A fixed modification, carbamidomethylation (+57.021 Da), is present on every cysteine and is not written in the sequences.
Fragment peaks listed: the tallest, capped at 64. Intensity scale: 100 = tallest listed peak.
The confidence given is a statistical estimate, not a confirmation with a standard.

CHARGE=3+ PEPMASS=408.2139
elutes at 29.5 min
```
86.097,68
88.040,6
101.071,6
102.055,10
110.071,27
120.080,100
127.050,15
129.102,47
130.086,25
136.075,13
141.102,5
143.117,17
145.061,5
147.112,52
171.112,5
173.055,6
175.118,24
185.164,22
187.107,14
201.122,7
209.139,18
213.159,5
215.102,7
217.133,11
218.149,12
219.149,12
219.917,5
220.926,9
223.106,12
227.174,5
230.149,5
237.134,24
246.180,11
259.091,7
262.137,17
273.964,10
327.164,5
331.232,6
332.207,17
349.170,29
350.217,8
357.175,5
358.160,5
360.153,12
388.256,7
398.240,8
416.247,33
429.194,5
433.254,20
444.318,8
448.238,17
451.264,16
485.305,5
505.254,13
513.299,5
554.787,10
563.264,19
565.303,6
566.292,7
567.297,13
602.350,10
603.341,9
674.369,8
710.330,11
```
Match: KTSVPFDVSDK [very strong, 99%]
PTMs: none
Chemical formula: C54H87N13O19
Calculated mass: 1221.6241 Da
Precursor mass error: -3.5 ppm
Explained intensity: 41%
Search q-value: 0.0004
Measured neutral mass: 1221.620 Da
Fragment ions:
m/z 147.11: y1
m/z 262.14: y2
m/z 349.17: y3
m/z 448.24: y4
m/z 563.26: y5
m/z 710.33: y6
m/z 230.15: b2
m/z 416.25: b4
m/z 513.30: b5
m/z 129.10: y1-H2O
m/z 130.09: y1-NH3
m/z 398.24: b4-H2O
m/z 388.26: a4
m/z 485.31: a5
m/z 360.15: internal PFD
m/z 88.04: immonium D
m/z 120.08: immonium F

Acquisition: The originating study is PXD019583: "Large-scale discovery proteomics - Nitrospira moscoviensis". The sample was prepared from Nitrospira moscoviensis. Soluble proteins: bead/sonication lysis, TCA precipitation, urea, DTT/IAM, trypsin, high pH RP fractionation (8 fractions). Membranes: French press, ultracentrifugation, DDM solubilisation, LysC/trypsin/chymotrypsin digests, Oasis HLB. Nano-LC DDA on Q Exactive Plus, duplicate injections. Experimental condition: run type: fraction series; strain: M-1; genome: NZ_CP011801.1; material: cells; medium: NOB mineral salts medium with nitrite; setting: membrane bioreactor, steady state; extract: soluble protein fraction, high pH reversed-phase fractionated; fraction: high pH fraction 3. Digested with trypsin.